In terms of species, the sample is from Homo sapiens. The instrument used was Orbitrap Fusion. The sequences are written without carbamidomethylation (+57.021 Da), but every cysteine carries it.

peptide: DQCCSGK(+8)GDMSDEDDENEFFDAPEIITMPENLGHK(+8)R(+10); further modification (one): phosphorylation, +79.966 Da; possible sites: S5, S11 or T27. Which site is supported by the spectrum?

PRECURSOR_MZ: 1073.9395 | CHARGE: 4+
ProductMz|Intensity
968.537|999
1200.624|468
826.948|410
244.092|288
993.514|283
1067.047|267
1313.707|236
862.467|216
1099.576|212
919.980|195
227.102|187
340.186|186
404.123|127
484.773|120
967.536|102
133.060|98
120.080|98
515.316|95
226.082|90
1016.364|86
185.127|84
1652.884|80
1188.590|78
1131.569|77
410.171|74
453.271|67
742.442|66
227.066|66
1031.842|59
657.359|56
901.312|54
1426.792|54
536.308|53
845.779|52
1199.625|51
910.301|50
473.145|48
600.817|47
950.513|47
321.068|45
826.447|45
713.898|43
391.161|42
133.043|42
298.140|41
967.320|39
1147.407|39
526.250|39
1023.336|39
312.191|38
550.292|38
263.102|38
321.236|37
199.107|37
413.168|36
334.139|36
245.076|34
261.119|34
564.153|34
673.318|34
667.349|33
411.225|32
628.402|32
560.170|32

Fits S11, not S5: b_9 at 1016.364 and b_10 at 1147.407. The ions y_14²⁺ at 826.948, y_17²⁺ at 993.514 and y_10 at 1200.624 fit S11 and not T27. The peptide is DQCCSGK(+8)GDMS(ph)DEDDENEFFDAPEIITMPENLGHK(+8)R(+10), with the modification on S11.

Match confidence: high, 98%
Fragment annotation: 185.127 = y_1, 321.236 = y_2, 515.316 = y_4, 628.402 = y_5, 742.442 = y_6, 968.537 = y_8, 484.773 = y_8²⁺, 1099.576 = y_9, 550.292 = y_9²⁺, 1200.624 = y_10, 600.817 = y_10²⁺, 1313.707 = y_11, 657.359 = y_11²⁺, 1426.792 = y_12, 713.898 = y_12²⁺, 1652.884 = y_14, 826.948 = y_14²⁺, 862.467 = y_15²⁺, 919.980 = y_16²⁺, 993.514 = y_17²⁺, 1067.047 = y_18²⁺, 1131.569 = y_19²⁺, 1188.590 = y_20²⁺, 244.092 = b_2, 404.123 = b_3, 564.153 = b_4, 1016.364 = b_9, 1147.407 = b_10, 226.082 = b_2-H2O, 227.066 = b_2-NH3, 845.779 = b_15-H3PO4²⁺, 910.301 = b_16-H3PO4²⁺, 967.320 = b_17-H3PO4²⁺, 1031.842 = b_18-H3PO4²⁺, 199.107 = int. PE-CO, 227.102 = int. PE, 245.076 = int. DE, 263.102 = int. FD, 298.140 = int. APE, 321.068 = int. CC, 334.139 = int. FDA, 340.186 = int. PEI, 391.161 = int. NEF, 410.171 = int. FFD, 411.225 = int. APEI, 413.168 = int. DAPE, 453.271 = int. PEII, 120.080 = immonium F, 133.043 = immonium C(cam)